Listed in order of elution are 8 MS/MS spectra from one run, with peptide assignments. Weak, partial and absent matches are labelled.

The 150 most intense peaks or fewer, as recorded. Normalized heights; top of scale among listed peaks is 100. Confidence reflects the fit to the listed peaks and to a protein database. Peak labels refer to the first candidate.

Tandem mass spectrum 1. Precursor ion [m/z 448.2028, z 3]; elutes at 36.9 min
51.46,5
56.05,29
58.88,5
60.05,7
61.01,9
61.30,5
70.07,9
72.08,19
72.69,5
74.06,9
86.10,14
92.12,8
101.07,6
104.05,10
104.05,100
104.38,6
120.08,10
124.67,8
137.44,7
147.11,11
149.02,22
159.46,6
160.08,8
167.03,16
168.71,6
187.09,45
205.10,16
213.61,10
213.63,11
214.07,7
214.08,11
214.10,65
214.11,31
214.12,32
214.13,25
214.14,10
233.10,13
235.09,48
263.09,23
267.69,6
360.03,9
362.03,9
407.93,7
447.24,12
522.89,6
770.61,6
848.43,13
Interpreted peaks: no assignments
Suggested sequence: no reliable match
Neutral mass: 1341.587 Da

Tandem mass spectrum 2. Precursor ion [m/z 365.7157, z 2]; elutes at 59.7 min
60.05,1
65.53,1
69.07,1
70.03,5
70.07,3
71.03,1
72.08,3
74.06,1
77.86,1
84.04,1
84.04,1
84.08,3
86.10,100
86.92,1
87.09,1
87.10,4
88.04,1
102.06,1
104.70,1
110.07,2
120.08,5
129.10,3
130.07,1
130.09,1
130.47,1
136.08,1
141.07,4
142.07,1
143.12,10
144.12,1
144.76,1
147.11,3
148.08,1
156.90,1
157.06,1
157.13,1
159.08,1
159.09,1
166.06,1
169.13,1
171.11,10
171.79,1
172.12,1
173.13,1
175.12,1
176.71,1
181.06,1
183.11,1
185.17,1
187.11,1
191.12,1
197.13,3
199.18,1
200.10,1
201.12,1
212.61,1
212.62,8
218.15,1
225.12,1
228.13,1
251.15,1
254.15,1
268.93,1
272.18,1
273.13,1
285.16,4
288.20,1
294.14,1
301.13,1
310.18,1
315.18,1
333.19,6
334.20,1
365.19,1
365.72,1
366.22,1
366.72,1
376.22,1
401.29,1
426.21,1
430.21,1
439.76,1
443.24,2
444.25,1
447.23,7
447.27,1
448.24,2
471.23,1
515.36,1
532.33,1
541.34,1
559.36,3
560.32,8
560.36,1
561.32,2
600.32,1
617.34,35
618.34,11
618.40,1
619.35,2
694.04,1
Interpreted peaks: no assignments
Suggested sequence: no peptide assigned
Neutral mass: 729.417 Da

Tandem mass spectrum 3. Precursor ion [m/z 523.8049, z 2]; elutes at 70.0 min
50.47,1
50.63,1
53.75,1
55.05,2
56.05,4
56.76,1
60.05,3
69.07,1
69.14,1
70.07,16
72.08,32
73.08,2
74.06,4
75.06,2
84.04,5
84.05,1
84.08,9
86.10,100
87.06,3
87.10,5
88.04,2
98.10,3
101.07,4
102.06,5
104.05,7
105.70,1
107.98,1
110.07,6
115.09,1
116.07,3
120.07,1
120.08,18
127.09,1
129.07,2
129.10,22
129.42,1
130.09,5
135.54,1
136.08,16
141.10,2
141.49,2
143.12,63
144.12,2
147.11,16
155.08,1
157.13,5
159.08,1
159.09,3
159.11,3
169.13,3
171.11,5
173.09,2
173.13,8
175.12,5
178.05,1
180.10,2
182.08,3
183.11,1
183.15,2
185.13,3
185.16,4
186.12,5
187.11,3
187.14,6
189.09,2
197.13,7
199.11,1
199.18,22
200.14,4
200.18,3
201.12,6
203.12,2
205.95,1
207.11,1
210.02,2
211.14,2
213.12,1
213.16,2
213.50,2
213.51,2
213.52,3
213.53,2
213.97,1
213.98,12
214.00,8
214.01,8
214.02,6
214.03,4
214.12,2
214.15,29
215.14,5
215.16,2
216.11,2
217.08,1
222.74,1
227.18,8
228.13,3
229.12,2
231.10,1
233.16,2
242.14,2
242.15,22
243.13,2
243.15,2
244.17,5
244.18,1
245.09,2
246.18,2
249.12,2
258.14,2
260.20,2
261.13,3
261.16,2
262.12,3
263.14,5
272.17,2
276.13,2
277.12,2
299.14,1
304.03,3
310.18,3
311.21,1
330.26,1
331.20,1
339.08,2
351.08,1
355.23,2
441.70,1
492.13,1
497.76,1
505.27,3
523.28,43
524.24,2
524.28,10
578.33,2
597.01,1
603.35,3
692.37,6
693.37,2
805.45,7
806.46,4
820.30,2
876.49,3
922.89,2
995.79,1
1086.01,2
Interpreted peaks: no assignments
Suggested sequence: no reliable match
Neutral mass: 1045.595 Da

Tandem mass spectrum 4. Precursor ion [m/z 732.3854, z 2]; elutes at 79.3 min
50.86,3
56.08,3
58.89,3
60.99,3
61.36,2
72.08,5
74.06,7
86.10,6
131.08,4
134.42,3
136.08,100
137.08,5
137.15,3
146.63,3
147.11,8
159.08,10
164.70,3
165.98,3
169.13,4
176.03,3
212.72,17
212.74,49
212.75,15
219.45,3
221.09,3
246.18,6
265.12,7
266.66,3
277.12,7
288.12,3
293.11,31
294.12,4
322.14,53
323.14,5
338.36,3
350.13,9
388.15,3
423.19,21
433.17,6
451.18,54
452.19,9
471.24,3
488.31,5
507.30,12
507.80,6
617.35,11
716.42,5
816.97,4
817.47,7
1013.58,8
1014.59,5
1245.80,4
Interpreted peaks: no assignments
Suggested sequence: unassigned
Neutral mass: 1462.756 Da

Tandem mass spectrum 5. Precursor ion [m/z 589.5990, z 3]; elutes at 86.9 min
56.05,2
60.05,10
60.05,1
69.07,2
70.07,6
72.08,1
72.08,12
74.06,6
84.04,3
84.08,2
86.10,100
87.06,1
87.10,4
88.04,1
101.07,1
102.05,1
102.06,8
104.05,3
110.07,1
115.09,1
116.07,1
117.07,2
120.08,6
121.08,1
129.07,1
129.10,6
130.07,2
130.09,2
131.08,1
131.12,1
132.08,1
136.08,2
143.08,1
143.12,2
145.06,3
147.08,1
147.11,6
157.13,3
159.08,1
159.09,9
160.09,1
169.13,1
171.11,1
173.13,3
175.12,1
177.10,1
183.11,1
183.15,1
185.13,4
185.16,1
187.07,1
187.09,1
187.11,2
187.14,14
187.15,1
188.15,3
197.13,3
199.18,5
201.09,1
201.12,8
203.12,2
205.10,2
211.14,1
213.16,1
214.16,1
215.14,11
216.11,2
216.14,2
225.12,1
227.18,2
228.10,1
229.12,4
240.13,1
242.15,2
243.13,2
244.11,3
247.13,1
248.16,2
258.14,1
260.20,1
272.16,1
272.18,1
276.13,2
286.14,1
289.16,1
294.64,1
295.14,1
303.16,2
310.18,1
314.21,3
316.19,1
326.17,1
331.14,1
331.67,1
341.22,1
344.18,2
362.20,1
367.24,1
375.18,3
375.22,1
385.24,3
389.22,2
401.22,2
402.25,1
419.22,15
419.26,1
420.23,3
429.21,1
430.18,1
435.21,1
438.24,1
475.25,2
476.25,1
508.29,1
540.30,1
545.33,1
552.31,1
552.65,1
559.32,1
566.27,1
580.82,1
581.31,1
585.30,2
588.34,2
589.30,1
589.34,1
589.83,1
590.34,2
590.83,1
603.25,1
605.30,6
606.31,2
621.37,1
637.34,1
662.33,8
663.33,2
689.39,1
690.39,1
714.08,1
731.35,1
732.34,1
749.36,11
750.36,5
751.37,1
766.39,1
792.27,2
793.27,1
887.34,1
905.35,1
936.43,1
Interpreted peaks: no assignments
Suggested sequence: not identified
Neutral mass: 1765.775 Da

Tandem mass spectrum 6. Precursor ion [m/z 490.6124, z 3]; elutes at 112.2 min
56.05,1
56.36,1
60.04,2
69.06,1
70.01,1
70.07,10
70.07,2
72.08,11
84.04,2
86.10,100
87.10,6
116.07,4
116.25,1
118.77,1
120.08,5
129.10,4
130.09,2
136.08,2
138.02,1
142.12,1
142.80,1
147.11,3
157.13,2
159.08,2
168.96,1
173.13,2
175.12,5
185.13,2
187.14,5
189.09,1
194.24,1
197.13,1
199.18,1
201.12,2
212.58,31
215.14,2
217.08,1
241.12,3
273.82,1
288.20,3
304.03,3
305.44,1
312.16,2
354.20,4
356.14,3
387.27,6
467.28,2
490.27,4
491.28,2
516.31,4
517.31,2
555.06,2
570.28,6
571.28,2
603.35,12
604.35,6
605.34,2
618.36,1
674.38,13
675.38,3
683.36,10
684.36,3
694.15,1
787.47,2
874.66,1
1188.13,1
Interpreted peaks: no assignments
Suggested sequence: no reliable match
Neutral mass: 1468.815 Da

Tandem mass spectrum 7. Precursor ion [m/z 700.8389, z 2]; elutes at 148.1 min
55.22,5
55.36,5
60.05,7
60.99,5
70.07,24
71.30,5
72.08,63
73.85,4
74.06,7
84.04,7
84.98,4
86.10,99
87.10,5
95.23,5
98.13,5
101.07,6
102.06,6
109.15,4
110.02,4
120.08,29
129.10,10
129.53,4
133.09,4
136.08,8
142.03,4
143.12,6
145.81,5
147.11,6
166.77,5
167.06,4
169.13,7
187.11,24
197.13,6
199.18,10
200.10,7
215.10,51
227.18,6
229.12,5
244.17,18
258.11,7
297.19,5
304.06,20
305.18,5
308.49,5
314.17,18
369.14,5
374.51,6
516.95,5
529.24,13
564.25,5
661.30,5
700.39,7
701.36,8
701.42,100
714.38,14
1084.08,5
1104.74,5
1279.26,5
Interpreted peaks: no assignments
Suggested sequence: unassigned
Neutral mass: 1399.663 Da

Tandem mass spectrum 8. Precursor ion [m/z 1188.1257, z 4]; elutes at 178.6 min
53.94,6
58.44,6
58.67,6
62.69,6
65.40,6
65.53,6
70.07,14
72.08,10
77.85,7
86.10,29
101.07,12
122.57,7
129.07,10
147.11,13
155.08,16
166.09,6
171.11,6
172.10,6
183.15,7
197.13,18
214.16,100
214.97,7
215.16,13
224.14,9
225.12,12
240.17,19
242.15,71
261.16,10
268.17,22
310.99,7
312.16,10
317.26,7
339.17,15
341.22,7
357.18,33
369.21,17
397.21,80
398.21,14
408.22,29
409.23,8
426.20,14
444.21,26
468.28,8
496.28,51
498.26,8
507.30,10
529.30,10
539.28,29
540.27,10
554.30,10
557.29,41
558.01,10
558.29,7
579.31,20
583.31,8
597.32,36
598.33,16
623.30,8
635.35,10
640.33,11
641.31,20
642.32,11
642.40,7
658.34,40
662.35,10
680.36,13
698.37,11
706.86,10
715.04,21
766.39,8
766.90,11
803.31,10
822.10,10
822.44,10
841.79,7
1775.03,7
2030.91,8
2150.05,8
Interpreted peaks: no assignments
Suggested sequence: no reliable match
Neutral mass: 4748.474 Da

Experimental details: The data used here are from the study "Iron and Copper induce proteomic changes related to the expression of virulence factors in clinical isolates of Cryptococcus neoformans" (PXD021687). Organism: Cryptococcus neoformans VNI. Cells were broken by bead beating in lysis buffer and the cytoplasmic extract was cleaned on a concentrator gel. Proteins were reduced, alkylated and digested in-gel with trypsin. Label-free nanoLC-MS/MS was run on an EASY-nLC1000 with a Q Exactive HF. Experimental condition: strain: clinical isolate 2807 (VNI); material: cytoplasmic protein extract of yeast cells; medium: minimal medium. Protease: trypsin. Note that the instrument was Q Exactive HF.